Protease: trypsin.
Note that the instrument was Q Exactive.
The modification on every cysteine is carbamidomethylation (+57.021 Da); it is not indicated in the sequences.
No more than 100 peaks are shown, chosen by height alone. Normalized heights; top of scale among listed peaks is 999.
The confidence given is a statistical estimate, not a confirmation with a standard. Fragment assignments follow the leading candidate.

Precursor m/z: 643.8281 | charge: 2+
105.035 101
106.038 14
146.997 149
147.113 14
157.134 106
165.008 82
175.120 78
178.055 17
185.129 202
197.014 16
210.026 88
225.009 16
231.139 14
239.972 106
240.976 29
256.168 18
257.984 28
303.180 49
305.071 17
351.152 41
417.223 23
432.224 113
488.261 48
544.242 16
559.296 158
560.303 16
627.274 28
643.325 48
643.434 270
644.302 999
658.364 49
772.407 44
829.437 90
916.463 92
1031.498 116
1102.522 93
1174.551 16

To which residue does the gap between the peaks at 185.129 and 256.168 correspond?
With a residue mass of 71.037, alanine (A) matches the gap of 71.039.

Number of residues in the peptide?
The peptide has 13 residues.

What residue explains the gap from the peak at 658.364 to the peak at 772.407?
The gap equals 114.043 and corresponds to asparagine (N), which has a residue mass of 114.043.

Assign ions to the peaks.
- 175.120: y_1
- 417.223: y_3
- 488.261: y_4
- 559.296: y_5
- 658.364: y_6
- 772.407: y_7
- 829.437: y_8
- 916.463: y_9
- 1031.498: y_10
- 1102.522: y_11
- 185.129: b_2
- 256.168: b_3
- 157.134: a_2
- 560.303: y_5 iso1

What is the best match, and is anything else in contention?
* LAADSGNVAAQNR: confident

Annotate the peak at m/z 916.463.
m/z 916.463: y_9, the last 9 residues (SGNVAAQNR), charge 1+.